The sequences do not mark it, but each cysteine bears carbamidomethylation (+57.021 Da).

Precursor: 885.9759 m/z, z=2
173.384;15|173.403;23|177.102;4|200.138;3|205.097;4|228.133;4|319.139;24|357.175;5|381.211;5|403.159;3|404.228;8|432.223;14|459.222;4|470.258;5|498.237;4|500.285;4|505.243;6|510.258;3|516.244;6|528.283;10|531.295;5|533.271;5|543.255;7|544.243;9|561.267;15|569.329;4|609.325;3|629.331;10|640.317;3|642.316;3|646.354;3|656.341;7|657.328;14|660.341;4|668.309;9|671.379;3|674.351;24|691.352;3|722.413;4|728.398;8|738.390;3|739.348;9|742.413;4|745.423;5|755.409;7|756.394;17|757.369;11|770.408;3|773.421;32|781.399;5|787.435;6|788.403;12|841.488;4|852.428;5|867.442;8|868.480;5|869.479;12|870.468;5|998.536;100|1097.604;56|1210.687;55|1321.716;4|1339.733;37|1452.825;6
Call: GFNLQ(deam)LVLPPYFYAK 0.99
Modifications: deamidation on Q5; Formula: C89H127N17O21; Theoretical neutral mass: 1769.9392 Da; Error: -1.1 ppm; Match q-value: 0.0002; Organism: Ferrimicrobium acidiphilum; Measured neutral mass: 1769.937 Da; Order not fixed by the main ion series: G1-F2, L8-P9, Y13-K15
What each peak is:
| m/z | ion |
|---|---|
| 177.102 | a2 |
| 200.138 | y2-H2O |
| 205.097 | b2 |
| 228.133 | NL internal |
| 319.139 | b3 |
| 357.175 | NLQ(deam) internal |
| 381.211 | y3 |
| 404.228 | a4 |
| 432.223 | b4 |
| 470.258 | NLQ(deam)L internal |
| 505.243 | PPYF internal |
| 528.283 | y4 |
| 533.271 | a5 |
| 543.255 | b5-H2O |
| 544.243 | b5-NH3 |
| 561.267 | b5 |
| 646.354 | a6 |
| 656.341 | b6-H2O |
| 657.328 | b6-NH3 |
| 668.309 | PPYFY internal |
| 674.351 | b6 |
| 691.352 | y5 |
| 739.348 | PPYFYA internal |
| 745.423 | a7 |
| 755.409 | b7-H2O |
| 756.394 | b7-NH3 |
| 773.421 | b7 |
| 788.403 | y6 |
| 869.479 | b8-NH3 |
| 998.536 | y8 |
| 1097.604 | y9 |
| 1210.687 | y10 |
| 1339.733 | y11 |
| 1452.825 | y12 |

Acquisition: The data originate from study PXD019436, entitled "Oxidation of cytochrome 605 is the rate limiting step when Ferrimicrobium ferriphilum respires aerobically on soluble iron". The sample is from Ferrimicrobium acidiphilum DSM 19497. Conditions of this sample: run type: fraction series; strain: DSM 19497; material: cells; fraction: basic reverse phase fraction 06. For digestion, trypsin was used. Instrument: Orbitrap Fusion (fragmentation by HCD).